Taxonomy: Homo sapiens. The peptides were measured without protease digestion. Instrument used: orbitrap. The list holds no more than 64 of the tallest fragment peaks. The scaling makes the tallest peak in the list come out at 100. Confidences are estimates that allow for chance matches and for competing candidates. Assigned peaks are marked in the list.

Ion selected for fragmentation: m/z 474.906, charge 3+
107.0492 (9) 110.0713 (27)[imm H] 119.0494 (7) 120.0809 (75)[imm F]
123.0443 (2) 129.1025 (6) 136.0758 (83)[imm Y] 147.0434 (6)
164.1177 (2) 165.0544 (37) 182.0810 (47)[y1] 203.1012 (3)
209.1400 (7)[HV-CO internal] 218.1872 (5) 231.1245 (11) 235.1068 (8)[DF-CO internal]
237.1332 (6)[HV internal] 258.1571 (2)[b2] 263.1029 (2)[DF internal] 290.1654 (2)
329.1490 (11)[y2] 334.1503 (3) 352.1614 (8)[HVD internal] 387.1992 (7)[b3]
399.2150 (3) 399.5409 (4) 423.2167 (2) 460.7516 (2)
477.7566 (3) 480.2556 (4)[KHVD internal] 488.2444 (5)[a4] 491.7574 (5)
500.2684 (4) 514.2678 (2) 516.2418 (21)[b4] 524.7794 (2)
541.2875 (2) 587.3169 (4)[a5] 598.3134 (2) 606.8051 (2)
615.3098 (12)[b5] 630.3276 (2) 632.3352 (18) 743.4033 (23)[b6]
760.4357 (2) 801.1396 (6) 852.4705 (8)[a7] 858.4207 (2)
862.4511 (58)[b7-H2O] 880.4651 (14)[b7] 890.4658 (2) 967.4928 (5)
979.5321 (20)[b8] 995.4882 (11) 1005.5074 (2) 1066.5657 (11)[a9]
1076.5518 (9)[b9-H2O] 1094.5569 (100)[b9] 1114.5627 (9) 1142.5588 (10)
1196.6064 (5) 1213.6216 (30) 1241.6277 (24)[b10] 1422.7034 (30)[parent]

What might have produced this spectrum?
RTEEVKHVDFY, 0.99

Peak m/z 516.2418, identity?
That peak, m/z 516.2418, is b4: the first 4 residues (RTEE), charge 1+.

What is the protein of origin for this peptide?
Ectonucleoside triphosphate diphosphohydrolase 6 (ENTPD6, O75354), residues 370 to 380.

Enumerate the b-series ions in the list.
b2, b3, b4, b5, b6, b7, b8, b9 and b10.

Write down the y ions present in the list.
y1 and y2.